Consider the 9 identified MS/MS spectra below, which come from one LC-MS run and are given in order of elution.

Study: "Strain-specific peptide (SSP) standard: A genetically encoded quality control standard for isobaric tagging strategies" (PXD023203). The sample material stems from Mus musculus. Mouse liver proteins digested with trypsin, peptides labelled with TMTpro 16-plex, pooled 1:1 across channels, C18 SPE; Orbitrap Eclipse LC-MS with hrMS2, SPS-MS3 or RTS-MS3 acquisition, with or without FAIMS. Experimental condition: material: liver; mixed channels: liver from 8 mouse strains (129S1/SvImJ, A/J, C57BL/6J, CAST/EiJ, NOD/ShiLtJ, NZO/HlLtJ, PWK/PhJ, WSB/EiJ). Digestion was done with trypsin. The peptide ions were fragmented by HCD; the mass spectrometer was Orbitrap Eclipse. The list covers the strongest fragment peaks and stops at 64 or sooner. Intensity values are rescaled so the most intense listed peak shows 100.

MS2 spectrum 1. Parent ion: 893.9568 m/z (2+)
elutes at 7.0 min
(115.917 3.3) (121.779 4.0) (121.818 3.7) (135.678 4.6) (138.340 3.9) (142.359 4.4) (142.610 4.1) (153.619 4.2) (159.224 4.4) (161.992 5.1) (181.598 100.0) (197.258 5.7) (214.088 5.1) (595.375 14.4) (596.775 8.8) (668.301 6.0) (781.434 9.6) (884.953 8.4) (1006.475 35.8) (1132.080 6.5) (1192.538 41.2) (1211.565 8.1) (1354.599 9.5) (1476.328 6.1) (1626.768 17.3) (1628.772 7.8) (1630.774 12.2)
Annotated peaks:
m/z 595.375: y3
m/z 596.775: b8^2
m/z 781.434: y5
m/z 884.953: p-18^2
m/z 1006.475: b6
m/z 1192.538: b8
m/z 1211.565: y9
Top candidate: [+304.2071]-DRGEEDADGSK[+304.2071] - 0.90
PTMs: a TMTpro tag on the N-terminus and a TMTpro tag on K11
Mass error: +0.0 ppm
Explained intensity: 37%
Protein: Eukaryotic translation initiation factor 4 gamma 1 (Eif4g1, Q6NZJ6)

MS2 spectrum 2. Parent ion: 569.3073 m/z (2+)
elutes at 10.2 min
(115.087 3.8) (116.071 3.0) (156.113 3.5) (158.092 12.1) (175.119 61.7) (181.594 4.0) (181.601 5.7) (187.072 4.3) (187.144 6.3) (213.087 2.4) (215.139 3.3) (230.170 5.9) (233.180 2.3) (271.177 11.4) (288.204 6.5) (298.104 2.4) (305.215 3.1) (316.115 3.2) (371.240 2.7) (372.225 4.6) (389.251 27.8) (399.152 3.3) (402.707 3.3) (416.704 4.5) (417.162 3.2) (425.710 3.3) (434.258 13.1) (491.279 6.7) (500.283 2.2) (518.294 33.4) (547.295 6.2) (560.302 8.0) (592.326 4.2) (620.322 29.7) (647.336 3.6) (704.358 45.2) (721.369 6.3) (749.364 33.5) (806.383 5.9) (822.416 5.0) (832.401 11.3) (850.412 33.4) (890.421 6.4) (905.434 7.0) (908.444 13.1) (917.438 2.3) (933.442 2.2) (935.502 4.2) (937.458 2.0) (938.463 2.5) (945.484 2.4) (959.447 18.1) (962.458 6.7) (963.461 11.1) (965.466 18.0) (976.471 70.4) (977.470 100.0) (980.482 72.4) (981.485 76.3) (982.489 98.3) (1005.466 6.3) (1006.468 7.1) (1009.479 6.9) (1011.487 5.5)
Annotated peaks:
m/z 158.092: y1-17
m/z 175.119: y1
m/z 271.177: y2-17
m/z 288.204: y2
m/z 298.104: int. GEE-18
m/z 305.215: whole tag
m/z 316.115: int. GEE
m/z 371.240: y3-18
m/z 372.225: y3-17
m/z 389.251: y3
m/z 417.162: int. GEET
m/z 434.258: b1
m/z 491.279: b2
m/z 500.283: y4-18
m/z 518.294: y4
m/z 560.302: p-18^2
m/z 592.326: a3
m/z 620.322: b3
m/z 647.336: y5
m/z 704.358: y6
m/z 721.369: a4
m/z 749.364: b4
m/z 822.416: a5
m/z 832.401: b5-18
m/z 850.412: b5
m/z 945.484: b6-18
Top candidate: [+304.2071]-EGEETLR - 0.99
PTMs: a TMTpro tag on the N-terminus
Mass error: +0.2 ppm
Explained intensity: 38%
Protein: Kynureninase (Kynu, Q9CXF0)

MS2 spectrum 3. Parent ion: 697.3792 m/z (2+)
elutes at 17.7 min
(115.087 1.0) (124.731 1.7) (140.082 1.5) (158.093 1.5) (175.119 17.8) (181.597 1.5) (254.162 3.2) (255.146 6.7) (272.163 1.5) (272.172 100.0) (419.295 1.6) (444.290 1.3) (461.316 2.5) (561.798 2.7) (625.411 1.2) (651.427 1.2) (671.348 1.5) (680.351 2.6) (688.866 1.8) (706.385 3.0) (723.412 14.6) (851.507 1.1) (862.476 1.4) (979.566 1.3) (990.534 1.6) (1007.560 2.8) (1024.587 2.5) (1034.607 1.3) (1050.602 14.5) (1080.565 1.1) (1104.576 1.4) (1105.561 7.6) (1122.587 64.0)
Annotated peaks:
m/z 158.093: y1-17
m/z 175.119: y1
m/z 254.162: y2-18
m/z 255.146: y2-17
m/z 272.172: y2
m/z 461.316: b1
m/z 561.798: b7^2
m/z 671.348: y6
m/z 688.866: p-17^2
m/z 706.385: b3-17
m/z 723.412: b3
m/z 862.476: b5-17
m/z 979.566: a6
m/z 990.534: b6-17
m/z 1007.560: b6
m/z 1104.576: b7-18
m/z 1105.561: b7-17
m/z 1122.587: b7
Top candidate: [+304.2071]-RFDGVQDPR - 0.99
PTMs: a TMTpro tag on the N-terminus
Mass error: +0.3 ppm
Explained intensity: 87%
Protein: Membrane-associated progesterone receptor component 1 (Pgrmc1, O55022)

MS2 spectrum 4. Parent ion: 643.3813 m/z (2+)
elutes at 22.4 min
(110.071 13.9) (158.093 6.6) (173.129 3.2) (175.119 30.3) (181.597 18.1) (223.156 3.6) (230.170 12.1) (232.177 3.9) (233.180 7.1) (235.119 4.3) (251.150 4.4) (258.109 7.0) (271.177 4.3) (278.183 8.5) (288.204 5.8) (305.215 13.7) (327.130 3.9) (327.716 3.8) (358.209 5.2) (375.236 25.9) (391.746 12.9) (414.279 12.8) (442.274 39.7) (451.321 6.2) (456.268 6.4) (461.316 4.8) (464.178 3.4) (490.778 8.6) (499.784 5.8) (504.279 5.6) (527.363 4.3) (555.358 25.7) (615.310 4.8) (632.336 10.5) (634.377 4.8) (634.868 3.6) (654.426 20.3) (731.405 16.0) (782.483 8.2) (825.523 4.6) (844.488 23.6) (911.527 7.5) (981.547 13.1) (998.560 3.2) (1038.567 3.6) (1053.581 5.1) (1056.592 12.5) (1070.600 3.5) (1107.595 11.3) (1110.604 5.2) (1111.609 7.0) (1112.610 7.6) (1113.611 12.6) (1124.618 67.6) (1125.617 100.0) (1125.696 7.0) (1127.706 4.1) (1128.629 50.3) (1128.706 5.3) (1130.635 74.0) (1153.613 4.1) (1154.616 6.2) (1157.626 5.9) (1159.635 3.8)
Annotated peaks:
m/z 110.071: immonium H
m/z 158.093: y1-17
m/z 175.119: y1
m/z 258.109: int. QE
m/z 271.177: y2-17
m/z 288.204: y2
m/z 305.215: whole tag
m/z 358.209: y3-17
m/z 375.236: y3
m/z 391.746: b4^2
m/z 414.279: a1
m/z 442.274: b1
m/z 456.268: b5^2
m/z 490.778: b6-18^2
m/z 499.784: b6^2
m/z 504.279: y4
m/z 527.363: a2
m/z 555.358: b2
m/z 615.310: y5-17
m/z 632.336: y5
m/z 634.377: p-18^2
m/z 634.868: p-17^2
m/z 654.426: b3
m/z 731.405: y6
m/z 782.483: b4
m/z 844.488: y7
m/z 911.527: b5
m/z 998.560: b6
Top candidate: [+304.2071]-HLVQESLR - 0.99
PTMs: a TMTpro tag on the N-terminus
Mass error: +0.4 ppm
Explained intensity: 40%
Protein: Urocanate hydratase (Uroc1, Q8VC12)

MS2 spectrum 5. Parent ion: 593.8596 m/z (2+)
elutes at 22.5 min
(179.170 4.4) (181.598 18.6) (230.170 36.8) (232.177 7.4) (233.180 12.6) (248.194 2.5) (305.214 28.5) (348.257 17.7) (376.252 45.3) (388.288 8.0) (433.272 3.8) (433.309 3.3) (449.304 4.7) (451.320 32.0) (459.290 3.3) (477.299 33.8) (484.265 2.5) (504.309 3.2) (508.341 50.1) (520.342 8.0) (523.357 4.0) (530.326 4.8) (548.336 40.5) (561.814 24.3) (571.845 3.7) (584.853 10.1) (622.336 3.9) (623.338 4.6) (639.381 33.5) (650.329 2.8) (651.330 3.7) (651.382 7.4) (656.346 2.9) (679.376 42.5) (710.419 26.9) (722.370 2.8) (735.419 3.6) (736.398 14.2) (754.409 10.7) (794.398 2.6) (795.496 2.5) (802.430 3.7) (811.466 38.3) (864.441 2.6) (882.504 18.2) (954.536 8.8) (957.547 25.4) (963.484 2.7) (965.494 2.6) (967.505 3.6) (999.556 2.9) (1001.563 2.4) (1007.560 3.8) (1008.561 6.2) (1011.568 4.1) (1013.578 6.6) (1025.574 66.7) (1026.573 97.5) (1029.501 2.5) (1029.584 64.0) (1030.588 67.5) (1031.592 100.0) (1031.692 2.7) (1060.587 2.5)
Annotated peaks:
m/z 305.214: whole tag
m/z 433.309: y1-18
m/z 451.320: y1
m/z 508.341: y2
m/z 584.853: p-18^2
m/z 651.382: a7
m/z 679.376: b7
m/z 736.398: b8
Top candidate: [+42.0106]-APAGILNGK[+304.2071] - 0.90
PTMs: acetylation on the N-terminus and a TMTpro tag on K9
Mass error: +0.4 ppm
Explained intensity: 17%
Protein: C-1-tetrahydrofolate synthase, cytoplasmic (Mthfd1, Q922D8)

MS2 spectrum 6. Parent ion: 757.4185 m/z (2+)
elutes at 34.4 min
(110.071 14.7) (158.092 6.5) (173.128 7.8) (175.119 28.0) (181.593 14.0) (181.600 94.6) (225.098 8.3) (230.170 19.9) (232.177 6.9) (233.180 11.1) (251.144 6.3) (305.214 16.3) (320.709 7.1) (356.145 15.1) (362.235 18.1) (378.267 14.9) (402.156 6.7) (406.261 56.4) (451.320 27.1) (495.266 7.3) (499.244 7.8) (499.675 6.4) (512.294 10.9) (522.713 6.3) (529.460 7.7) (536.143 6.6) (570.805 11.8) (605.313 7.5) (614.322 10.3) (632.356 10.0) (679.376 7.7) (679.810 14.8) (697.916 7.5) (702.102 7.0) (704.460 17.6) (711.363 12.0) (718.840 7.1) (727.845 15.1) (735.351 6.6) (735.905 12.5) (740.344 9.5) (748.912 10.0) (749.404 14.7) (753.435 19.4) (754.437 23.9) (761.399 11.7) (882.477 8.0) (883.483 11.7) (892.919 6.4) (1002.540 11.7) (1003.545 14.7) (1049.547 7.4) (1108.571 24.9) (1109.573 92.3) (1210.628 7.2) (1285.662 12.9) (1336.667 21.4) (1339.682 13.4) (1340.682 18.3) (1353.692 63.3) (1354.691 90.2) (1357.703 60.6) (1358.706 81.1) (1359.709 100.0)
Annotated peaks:
m/z 110.071: immonium H
m/z 158.092: y1-17
m/z 175.119: y1
m/z 305.214: whole tag
m/z 378.267: a1
m/z 406.261: b1
m/z 495.266: y4-17
m/z 512.294: y4
m/z 632.356: b3
m/z 753.435: y6
m/z 761.399: b4
m/z 882.477: y7
m/z 1002.540: b6
m/z 1003.545: b6+i
m/z 1108.571: y9
Top candidate: [+304.2071]-TPEELQHSLR - 0.99
PTMs: a TMTpro tag on the N-terminus
Mass error: +0.2 ppm
Explained intensity: 19%
Protein: 2-hydroxyacyl-CoA lyase 1 (Hacl1, Q9QXE0)

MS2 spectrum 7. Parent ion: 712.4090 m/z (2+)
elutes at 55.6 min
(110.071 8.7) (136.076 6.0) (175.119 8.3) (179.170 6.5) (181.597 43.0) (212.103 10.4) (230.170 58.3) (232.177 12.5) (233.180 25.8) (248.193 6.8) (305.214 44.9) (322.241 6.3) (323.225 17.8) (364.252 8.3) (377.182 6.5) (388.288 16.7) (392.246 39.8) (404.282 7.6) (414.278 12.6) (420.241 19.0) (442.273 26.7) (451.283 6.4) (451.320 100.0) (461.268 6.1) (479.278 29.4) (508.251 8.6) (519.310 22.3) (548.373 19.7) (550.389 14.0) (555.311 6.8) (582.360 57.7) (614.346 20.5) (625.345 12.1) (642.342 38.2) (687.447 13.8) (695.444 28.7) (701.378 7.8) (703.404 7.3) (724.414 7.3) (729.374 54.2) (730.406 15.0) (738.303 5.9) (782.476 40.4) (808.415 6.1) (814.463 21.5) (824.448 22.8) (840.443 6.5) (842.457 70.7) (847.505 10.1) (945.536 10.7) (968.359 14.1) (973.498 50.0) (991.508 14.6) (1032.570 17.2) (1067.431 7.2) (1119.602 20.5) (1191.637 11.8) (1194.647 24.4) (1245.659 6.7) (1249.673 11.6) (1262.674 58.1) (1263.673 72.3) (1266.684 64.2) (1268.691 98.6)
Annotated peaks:
m/z 136.076: immonium Y
m/z 305.214: whole tag
m/z 364.252: a1
m/z 392.246: b1
m/z 451.283: a2
m/z 451.320: y1
m/z 461.268: b2-18
m/z 479.278: b2
m/z 582.360: y2
m/z 614.346: a3
m/z 642.342: b3
m/z 695.444: y3
m/z 701.378: a4
m/z 703.404: p-18^2
m/z 729.374: b4
m/z 782.476: y4
m/z 814.463: a5
m/z 824.448: b5-18
m/z 842.457: b5
m/z 945.536: y5
m/z 973.498: b6
m/z 1032.570: y6
Top candidate: [+304.2071]-SSYSLMK[+304.2071] - 0.99
PTMs: a TMTpro tag on the N-terminus and a TMTpro tag on K7
Mass error: -0.2 ppm
Explained intensity: 45%
Protein: Macrophage mannose receptor 1 (Mrc1, Q61830)

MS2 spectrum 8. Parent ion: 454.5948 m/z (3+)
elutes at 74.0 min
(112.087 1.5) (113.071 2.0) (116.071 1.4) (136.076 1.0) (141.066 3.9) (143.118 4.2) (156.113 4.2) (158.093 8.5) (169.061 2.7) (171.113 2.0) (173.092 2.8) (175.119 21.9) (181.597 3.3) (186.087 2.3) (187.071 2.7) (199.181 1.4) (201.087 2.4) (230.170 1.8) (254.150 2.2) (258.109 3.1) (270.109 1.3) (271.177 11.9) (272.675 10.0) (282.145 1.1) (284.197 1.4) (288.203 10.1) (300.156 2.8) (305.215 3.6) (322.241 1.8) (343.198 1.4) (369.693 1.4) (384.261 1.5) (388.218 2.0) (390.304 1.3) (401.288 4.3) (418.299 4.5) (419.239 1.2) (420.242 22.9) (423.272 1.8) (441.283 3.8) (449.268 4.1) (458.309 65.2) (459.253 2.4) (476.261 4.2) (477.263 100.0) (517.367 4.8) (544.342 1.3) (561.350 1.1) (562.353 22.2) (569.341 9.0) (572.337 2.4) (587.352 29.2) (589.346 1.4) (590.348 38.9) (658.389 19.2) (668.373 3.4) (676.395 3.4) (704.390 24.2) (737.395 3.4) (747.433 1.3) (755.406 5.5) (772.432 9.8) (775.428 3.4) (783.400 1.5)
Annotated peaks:
m/z 112.087: immonium R-17
m/z 143.118: int. GL-28
m/z 158.093: y1-17
m/z 169.061: int. EG-18
m/z 171.113: int. GL
m/z 173.092: int. AE-28
m/z 175.119: y1
m/z 186.087: int. NA
m/z 187.071: int. EG
m/z 201.087: int. AE
m/z 258.109: int. AEG
m/z 271.177: y2-17
m/z 282.145: int. EGL-18
m/z 284.197: int. GLL
m/z 288.203: y2
m/z 300.156: int. EGL
m/z 305.215: whole tag
m/z 384.261: y3-17
m/z 401.288: y3
m/z 420.242: b1
m/z 441.283: y4-17
m/z 449.268: a2
m/z 458.309: y4
m/z 459.253: b2-18
m/z 477.263: b2
m/z 562.353: a3
m/z 569.341: y5-18
m/z 572.337: b3-18
m/z 587.352: y5
m/z 590.348: b3
m/z 658.389: y6
m/z 676.395: a4
m/z 704.390: b4
m/z 747.433: a5
m/z 755.406: y7-17
m/z 772.432: y7
m/z 775.428: b5
Top candidate: [+304.2071]-DGLNAEGLLR - 0.99
PTMs: a TMTpro tag on the N-terminus
Mass error: -0.7 ppm
Explained intensity: 87%
Protein: Regucalcin (Rgn, Q64374)

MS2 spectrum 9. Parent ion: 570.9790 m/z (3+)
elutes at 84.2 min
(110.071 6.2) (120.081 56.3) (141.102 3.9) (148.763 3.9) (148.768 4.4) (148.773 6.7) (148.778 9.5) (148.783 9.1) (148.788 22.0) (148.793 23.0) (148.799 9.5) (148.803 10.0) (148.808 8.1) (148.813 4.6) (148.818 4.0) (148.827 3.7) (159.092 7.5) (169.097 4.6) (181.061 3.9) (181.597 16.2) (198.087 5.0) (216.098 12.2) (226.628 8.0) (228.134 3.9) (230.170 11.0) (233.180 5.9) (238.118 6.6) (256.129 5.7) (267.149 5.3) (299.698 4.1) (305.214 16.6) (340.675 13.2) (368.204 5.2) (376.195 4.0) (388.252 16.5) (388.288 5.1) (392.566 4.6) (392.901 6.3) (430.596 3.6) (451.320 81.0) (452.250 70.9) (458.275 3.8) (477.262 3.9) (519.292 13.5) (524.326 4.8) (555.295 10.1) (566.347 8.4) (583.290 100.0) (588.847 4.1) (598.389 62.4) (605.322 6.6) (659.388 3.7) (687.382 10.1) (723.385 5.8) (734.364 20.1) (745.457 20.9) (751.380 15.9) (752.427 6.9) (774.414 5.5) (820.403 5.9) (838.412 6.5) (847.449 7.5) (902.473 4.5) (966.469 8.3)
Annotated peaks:
m/z 120.081: immonium F
m/z 141.102: int. PA-28
m/z 169.097: int. PA
m/z 198.087: int. SQ-18
m/z 216.098: int. SQ
m/z 238.118: int. PAS-18
m/z 256.129: int. PAS
m/z 299.698: y2^2
m/z 305.214: whole tag
m/z 451.320: y1
m/z 452.250: b1
m/z 519.292: b2-64
m/z 555.295: a2
m/z 583.290: b2
m/z 598.389: y2
m/z 687.382: b4-64
m/z 723.385: a4
m/z 745.457: y3
m/z 751.380: b4
m/z 774.414: b5-64
m/z 820.403: b5-18
m/z 838.412: b5
m/z 902.473: b6-64
m/z 966.469: b6
Top candidate: [+304.2071]-M[+15.9949]MPASQFFK[+304.2071] - 0.98
PTMs: a TMTpro tag on the N-terminus, oxidation on M1 and a TMTpro tag on K9
Mass error: +1.3 ppm
Explained intensity: 63%
Protein: Cytosolic 10-formyltetrahydrofolate dehydrogenase (Aldh1l1, Q8R0Y6)